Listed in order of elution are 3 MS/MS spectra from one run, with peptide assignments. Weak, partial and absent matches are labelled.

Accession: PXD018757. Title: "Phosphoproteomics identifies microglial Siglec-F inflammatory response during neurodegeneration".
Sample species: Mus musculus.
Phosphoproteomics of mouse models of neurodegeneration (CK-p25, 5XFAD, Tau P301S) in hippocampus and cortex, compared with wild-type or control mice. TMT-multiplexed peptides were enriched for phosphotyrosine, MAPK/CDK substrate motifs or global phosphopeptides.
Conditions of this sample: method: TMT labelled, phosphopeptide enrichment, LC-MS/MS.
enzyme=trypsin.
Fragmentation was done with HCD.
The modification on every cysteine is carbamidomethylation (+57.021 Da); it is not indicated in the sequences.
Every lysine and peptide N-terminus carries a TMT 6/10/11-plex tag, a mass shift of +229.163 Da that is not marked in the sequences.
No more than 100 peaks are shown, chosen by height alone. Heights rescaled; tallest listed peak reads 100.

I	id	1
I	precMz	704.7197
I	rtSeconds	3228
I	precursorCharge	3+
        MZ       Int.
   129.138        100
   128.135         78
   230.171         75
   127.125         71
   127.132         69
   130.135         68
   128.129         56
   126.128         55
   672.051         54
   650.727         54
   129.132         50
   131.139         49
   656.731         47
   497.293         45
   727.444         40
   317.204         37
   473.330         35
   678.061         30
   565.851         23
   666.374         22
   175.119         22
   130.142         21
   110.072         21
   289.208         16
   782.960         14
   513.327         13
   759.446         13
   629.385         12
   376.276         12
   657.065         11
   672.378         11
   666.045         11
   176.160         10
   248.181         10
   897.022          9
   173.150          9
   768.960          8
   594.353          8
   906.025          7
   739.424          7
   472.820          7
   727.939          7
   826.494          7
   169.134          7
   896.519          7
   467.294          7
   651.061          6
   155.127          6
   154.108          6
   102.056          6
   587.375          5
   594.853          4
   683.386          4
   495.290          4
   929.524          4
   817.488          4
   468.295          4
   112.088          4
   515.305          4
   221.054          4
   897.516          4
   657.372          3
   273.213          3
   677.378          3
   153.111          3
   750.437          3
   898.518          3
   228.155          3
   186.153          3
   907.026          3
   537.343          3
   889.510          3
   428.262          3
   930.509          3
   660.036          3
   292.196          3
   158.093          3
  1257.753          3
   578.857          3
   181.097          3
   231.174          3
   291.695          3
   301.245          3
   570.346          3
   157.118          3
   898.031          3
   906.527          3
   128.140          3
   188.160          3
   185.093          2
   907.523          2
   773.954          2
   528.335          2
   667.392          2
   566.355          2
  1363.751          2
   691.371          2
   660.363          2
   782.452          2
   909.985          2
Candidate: SPT[Phospho]PVTM[Oxidation]EKNPK, 55%; alternatively SPTPVT[Phospho]M[Oxidation]EKNPK, 45%
Explained peaks for the leading candidate:
* 102.056 = imm E
* 126.128 = reporter ion
* 127.125 = reporter ion
* 127.132 = reporter ion
* 128.129 = reporter ion
* 128.135 = reporter ion
* 128.140 = reporter ion
* 129.132 = reporter ion
* 129.138 = reporter ion
* 130.135 = reporter ion
* 130.142 = reporter ion
* 131.139 = reporter ion
* 230.171 = whole tag
* 231.174 = whole tag M+1
* 289.208 = a1
* 317.204 = b1
* 376.276 = y1
* 472.820 = y4^2
* 473.330 = y2
* 497.293 = b3-H3PO4
* 528.335 = y5-H2O^2
* 537.343 = y5^2
* 570.346 = y3-NH3
* 587.375 = y3
* 594.353 = b4-H3PO4
* 683.386 = p-CH4SO^3
* 727.444 = y9-CH4SO^2
* 727.939 = y9-CH4SO^2 M+1
* 750.437 = y9-H2O^2
* 759.446 = y9^2

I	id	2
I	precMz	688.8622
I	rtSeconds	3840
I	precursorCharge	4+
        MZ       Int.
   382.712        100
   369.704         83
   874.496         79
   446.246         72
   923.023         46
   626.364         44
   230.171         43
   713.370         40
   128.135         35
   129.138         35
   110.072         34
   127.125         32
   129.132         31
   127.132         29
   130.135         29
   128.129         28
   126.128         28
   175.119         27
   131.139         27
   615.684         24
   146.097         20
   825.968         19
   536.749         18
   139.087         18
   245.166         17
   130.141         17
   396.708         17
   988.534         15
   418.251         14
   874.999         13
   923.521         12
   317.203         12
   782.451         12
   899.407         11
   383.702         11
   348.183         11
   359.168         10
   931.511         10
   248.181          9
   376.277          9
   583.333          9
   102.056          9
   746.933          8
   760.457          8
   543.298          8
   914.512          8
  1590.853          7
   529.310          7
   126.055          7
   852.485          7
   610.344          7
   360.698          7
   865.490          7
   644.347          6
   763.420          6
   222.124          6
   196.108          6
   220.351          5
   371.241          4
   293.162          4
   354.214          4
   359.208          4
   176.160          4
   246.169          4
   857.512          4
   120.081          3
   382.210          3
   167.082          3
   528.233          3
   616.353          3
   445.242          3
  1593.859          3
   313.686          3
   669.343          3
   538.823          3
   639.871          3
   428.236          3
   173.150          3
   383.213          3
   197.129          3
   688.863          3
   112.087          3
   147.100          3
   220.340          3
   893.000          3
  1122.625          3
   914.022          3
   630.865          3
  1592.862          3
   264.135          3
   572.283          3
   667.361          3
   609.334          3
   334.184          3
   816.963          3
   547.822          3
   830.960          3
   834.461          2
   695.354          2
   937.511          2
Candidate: SEPTS[Phospho]PPPSAFKGPAHPGTPVR, 98%
Monoisotopic mass: 2751.4151 Da
Mass error: +1.7 ppm
Explained peaks:
* 102.056 = imm E
* 110.072 = imm H
* 112.087 = imm R-NH3
* 120.081 = imm F
* 126.128 = reporter ion
* 127.125 = reporter ion
* 127.132 = reporter ion
* 128.129 = reporter ion
* 128.135 = reporter ion
* 129.132 = reporter ion
* 129.138 = reporter ion
* 130.135 = reporter ion
* 130.141 = reporter ion
* 131.139 = reporter ion
* 175.119 = y1
* 197.129 = internal PV
* 230.171 = whole tag
* 313.686 = y6^2
* 317.203 = b1
* 354.214 = y3-NH3
* 371.241 = y3
* 418.251 = a2
* 428.236 = b2-H2O
* 446.246 = b2
* 529.310 = y5
* 543.298 = b3
* 583.333 = y15^3
* 609.334 = y6-NH3
* 615.684 = y16^3
* 616.353 = a4
* 626.364 = y6
* 644.347 = b4
* 688.863 = p^4
* 713.370 = b5-H3PO4
* 746.933 = y12^2
* 760.457 = internal PSAFK
* 763.420 = y7
* 782.451 = y13^2
* 816.963 = y14-H2O^2
* 825.968 = y14^2
* 834.461 = y8
* 857.512 = internal PPSAFK
* 865.490 = y15-H2O^2
* 874.496 = y15^2
* 874.999 = y15^2 M+1
* 914.022 = y16-H2O^2
* 914.512 = y16-NH3^2
* 923.023 = y16^2
* 923.521 = y16^2 M+1
* 931.511 = y9
* 988.534 = y10

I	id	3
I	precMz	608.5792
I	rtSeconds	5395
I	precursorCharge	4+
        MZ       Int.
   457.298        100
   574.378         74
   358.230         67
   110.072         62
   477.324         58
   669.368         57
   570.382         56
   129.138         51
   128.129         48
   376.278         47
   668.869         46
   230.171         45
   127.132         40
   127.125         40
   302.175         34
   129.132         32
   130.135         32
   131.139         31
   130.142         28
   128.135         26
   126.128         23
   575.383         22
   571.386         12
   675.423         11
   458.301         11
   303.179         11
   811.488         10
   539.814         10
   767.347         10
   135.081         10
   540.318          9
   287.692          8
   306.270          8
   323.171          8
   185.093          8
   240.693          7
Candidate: QVLPSGASHFT[Phospho]PPQTPTK, 55%; alternatively QVLPSGAS[Phospho]HFTPPQTPTK, 30%; alternatively QVLPS[Phospho]GASHFTPPQTPTK, 5%
Explained peaks for the leading candidate:
* 110.072 = imm H
* 126.128 = reporter ion
* 127.125 = reporter ion
* 127.132 = reporter ion
* 128.129 = reporter ion
* 128.135 = reporter ion
* 129.132 = reporter ion
* 129.138 = reporter ion
* 130.135 = reporter ion
* 130.142 = reporter ion
* 131.139 = reporter ion
* 185.093 = internal PS
* 230.171 = whole tag
* 287.692 = y3^2
* 323.171 = internal PPQ
* 358.230 = b1
* 376.278 = y1
* 457.298 = b2
* 458.301 = b2 M+1
* 477.324 = y2
* 570.382 = b3
* 571.386 = b3 M+1
* 574.378 = y3
* 575.383 = y3 M+1
* 668.869 = b11-H3PO4^2
* 669.368 = b11-H3PO4^2 M+1
* 675.423 = y4
* 811.488 = b6